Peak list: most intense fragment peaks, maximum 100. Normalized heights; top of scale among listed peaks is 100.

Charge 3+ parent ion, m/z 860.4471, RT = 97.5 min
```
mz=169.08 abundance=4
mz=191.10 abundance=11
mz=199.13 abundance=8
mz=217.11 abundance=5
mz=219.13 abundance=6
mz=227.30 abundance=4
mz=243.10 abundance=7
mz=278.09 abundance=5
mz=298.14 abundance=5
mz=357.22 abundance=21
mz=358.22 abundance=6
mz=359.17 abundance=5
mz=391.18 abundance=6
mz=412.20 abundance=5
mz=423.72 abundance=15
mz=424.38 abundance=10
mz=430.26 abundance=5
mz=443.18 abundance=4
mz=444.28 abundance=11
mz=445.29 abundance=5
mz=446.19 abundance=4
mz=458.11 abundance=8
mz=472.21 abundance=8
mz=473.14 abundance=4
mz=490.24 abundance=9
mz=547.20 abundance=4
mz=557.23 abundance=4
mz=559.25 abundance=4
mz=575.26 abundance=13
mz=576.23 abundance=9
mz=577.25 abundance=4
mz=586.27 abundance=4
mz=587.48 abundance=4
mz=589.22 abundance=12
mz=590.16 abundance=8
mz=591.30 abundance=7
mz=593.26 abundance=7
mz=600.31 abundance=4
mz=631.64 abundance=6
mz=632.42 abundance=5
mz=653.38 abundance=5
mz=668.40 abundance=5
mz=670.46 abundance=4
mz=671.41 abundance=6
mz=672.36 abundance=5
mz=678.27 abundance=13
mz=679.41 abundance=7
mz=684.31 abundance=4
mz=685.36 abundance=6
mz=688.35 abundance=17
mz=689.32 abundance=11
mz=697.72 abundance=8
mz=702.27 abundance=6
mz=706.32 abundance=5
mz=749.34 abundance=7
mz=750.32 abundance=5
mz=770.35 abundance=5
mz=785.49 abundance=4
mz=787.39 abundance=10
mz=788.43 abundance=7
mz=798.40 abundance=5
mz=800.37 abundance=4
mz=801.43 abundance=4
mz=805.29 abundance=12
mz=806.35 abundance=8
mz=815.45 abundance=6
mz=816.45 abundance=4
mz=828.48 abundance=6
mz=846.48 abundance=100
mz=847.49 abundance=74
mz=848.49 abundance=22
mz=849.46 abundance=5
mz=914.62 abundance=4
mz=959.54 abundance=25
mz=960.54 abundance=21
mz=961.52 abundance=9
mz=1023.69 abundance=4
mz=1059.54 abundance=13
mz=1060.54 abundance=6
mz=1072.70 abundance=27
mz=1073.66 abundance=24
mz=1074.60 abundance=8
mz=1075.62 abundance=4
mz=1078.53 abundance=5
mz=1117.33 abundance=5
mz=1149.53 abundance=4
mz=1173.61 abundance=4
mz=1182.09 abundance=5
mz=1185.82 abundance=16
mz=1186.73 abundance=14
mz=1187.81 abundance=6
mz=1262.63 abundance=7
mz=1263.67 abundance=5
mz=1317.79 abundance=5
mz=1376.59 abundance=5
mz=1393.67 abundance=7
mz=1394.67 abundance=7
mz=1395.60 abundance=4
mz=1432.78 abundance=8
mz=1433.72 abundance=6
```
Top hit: ESVNYLVSQQ[Deamidated]NMLLIPASFSPLK (confidence 50%) or ESVNYLVSQ[Deamidated]QNMLLIPASFSPLK (confidence 30%) or ESVNYLVSQQN[Deamidated]MLLIPASFSPLK (confidence 5%)
The doubt is over which residue is modified.
Species: Homo sapiens; Precursor neutral mass: 2578.319 Da
Peak annotations, assuming the first: 199.13 b2-H2O+; 217.11 b2+; 298.14 b3-H2O+; 357.22 y3+; 358.22 y3+ iso1; 412.20 b4-H2O+; 423.72 y8++; 430.26 b4+; 444.28 y4+; 575.26 b5-H2O+; 593.26 b5+; 678.27 y6+ or a6+; 688.35 b6-H2O+; 697.72 b12++; 706.32 b6+; 749.34 y7+; 787.39 b7-H2O+; 805.29 b7+; 828.48 y8-H2O+; 846.48 y8+; 959.54 y9+; 1059.54 b19-H2O++; 1072.70 y10+; 1149.53 b10+; 1182.09 y21++; 1185.82 y11+; 1186.73 y11+ iso1; 1376.59 b12-H2O+; 1394.67 b12+; 1395.60 b12+ iso1

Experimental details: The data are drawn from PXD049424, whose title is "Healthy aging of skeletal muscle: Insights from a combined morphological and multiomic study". Source organism: Homo sapiens. Proteolysis: trypsin. Which instrument and fragmentation? Orbitrap Fusion Lumos and HCD. Expect fragment mass errors of up to 0.5 m/z.